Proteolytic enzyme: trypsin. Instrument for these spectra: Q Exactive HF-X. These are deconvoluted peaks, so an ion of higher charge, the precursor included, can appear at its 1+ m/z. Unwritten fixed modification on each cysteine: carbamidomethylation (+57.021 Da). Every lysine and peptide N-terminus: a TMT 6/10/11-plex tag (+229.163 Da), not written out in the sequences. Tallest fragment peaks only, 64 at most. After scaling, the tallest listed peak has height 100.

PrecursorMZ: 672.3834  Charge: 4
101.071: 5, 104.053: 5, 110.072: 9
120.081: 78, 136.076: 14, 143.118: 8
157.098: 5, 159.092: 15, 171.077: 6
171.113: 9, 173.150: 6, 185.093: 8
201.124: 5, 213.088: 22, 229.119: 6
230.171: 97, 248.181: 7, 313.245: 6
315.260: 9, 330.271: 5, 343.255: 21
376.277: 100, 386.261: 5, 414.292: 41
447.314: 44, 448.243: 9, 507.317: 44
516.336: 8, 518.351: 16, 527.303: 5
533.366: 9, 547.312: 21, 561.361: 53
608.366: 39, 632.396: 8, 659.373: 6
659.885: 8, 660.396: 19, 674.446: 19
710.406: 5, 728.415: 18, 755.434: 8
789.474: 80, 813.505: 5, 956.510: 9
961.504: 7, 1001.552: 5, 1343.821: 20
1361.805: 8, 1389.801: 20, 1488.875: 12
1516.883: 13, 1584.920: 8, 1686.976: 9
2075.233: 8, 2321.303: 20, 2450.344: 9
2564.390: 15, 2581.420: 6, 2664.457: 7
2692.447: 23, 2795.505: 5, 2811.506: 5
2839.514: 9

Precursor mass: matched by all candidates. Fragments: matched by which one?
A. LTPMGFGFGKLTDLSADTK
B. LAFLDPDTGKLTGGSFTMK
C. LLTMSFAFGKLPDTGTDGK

Option B: LAFLDPDTGKLTGGSFTMK.

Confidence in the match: very high, 99%
Assigned peaks:
376.277	y1
507.317	y2
608.366	y3
755.434	y4
956.510	y7
1584.920	y11
343.255	b1
414.292	b2
561.361	b3
674.446	b4
789.474	b5
1001.552	b7
1516.883	b10
315.260	a1
533.366	a3
185.093	int(DP-CO)
201.124	int(LD-CO)
213.088	int(DP)
229.119	int(LD)
516.336	int(TGK)
728.415	int(PDTGK)
104.053	Imm-M
120.081	Imm-F
230.171	tag ion